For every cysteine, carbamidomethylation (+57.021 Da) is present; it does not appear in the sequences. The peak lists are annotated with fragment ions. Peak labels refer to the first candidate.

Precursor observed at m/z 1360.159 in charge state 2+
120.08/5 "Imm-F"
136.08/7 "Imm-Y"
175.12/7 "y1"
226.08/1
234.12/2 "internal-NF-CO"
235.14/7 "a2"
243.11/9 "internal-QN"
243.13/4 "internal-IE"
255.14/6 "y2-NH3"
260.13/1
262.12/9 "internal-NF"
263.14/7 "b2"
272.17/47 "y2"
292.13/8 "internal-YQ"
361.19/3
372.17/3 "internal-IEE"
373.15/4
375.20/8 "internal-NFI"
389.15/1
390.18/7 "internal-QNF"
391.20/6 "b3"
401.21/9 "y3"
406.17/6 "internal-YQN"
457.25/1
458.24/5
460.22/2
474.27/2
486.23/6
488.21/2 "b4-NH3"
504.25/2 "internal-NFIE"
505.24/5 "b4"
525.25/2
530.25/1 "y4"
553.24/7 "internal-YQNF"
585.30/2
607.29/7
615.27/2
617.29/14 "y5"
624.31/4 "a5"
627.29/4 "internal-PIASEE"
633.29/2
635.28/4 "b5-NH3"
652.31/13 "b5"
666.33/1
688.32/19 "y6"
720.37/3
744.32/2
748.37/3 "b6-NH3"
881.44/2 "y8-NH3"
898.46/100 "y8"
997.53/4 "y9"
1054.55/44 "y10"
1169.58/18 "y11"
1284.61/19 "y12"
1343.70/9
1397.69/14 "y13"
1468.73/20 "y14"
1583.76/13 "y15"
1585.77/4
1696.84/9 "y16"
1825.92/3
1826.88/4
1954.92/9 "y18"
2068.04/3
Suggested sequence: VYQNFIEEIDAIDN(deam)GVPIASEEPR (confidence 0.99)
Modifications: deamidation on N14 | Monoisotopic mass: 2718.3025 Da | Cleavages seen: 20 of 23 | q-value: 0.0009 | Measured neutral mass: 2718.303 Da | Order not shown by the fragments: V1-Y2, P17-I18

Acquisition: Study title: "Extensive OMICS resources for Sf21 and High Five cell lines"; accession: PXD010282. The study's record names Spodoptera frugiperda and Trichoplusia ni. Experimental condition: strain: Sf21; material: cells; extract: tryptic peptides, high pH reversed-phase prefractionated; method: MaxQuant Andromeda peak list, HCD FTMS. Proteolytic enzyme: trypsin. Charge deconvolution was applied to those fragments whose charge was readable.